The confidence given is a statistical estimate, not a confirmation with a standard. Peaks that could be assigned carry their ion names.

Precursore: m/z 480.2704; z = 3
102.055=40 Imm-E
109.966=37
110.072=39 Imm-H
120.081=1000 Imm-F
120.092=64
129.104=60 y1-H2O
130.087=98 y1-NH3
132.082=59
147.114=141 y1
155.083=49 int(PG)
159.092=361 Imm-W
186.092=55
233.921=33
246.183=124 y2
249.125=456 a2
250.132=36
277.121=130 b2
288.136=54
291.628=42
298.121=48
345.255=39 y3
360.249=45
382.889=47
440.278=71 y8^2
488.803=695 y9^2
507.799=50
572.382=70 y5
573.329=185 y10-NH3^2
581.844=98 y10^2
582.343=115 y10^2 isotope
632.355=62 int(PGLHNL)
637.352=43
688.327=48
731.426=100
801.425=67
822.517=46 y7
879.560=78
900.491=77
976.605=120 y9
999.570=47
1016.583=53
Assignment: FEWPGLHNLVVK [confident, 99%]
PTMs: none
Molecular formula: C70H103N17O16
Monoisotopic mass: 1437.7769 Da
Share of listed intensity explained: 79%
Backbone bonds with an ion: 8 of 11
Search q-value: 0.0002
Neutral mass: 1437.789 Da

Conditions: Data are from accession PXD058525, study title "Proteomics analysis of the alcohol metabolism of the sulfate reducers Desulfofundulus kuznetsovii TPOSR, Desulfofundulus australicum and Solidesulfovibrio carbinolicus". Experimental condition: material: cells; genotype: wild type; treatment: electron donor: methanol; dose: 20 mM; medium: sulfate basal medium with cobalt and vitamin B12; time: mid-exponential phase. The proteins had been digested by trypsin. Measured on Orbitrap Exploris 480 (HCD).